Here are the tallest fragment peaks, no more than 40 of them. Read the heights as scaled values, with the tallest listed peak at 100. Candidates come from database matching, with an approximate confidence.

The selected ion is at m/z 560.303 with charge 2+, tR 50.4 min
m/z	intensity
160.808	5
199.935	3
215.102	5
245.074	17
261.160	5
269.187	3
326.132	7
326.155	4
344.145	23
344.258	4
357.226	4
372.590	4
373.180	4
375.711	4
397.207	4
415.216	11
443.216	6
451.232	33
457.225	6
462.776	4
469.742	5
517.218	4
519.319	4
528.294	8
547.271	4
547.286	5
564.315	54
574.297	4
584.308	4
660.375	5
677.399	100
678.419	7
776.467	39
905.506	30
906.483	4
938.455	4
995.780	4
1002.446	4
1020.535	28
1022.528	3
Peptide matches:
1) VDEVLLFER: 99%
Mods: none
Molecular formula: C51H82N12O16
Explained intensity: 74%
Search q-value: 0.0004
Protein: RAD50-interacting protein 1 (RINT1, Q6NUQ1)
Location: 402-410
Termini: one end was not made by the enzyme
Order taken from the database: F7-R9
Identified fragments: {"451.23": "y3", "564.32": "y4", "677.40": "y5", "776.47": "y6", "905.51": "y7", "1020.54": "y8", "215.10": "b2", "344.15": "b3", "443.22": "b4", "547.29": "y4-17", "660.38": "y5-17", "326.13": "b3-18", "415.22": "a4", "261.16": "int(LF)"}

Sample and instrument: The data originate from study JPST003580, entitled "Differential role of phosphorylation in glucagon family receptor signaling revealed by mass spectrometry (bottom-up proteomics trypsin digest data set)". Species sampled: Homo sapiens. Experimental condition: strain: FreeStyle 293-F; material: cells; treatment: glucagon (1-29); dose: 1 µM; time: 10 min. Proteins were cut into peptides with trypsin.